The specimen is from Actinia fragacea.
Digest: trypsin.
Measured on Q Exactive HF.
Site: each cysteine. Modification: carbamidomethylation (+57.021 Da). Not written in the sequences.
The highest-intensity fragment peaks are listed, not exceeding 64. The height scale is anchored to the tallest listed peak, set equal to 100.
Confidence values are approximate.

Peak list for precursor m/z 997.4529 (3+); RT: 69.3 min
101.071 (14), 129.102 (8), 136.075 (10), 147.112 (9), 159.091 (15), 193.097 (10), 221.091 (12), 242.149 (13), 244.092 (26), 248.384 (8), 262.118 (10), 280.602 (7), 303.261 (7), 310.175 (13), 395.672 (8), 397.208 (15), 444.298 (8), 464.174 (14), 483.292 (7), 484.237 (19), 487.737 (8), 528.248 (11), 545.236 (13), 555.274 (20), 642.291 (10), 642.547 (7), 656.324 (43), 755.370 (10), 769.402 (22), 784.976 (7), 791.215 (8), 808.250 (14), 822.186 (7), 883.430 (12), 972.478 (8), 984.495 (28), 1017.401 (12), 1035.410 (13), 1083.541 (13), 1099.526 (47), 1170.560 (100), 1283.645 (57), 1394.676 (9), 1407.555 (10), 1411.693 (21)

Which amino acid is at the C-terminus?
Lysine, written K.

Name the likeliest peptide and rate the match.
GYDQCNSPLGMENLQIADSQITASSYK (0.99)

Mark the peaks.
101.071 is immonium Q; 129.102 is y1-H2O; 136.075 is immonium Y; 147.112 is y1; 193.097 is a2; 221.091 is b2; 242.149 is int. LQ; 244.092 is int. DQ; 310.175 is y2; 397.208 is y3; 464.174 is b4; 484.237 is y4; 528.248 is int. PLGME; 555.274 is y5; 642.291 is int. PLGMEN; 656.324 is y6; 769.402 is y7; 808.250 is b7-NH3; 984.495 is y9; 1017.401 is b9-H2O; 1035.410 is b9; 1083.541 is y20++; 1099.526 is y10; 1170.560 is y11; 1283.645 is y12; 1394.676 is y13-NH3; 1411.693 is y13

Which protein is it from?
Uncharacterized protein LOC116296722 (LOC116296722, A0A6P8HZ03, Actinia tenebrosa), residues 446 to 472.

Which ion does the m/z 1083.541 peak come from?
The annotation at m/z 1083.541 is y20++, which stands for the last 20 residues (PLGMENLQIADSQITASSYK), charge 2+.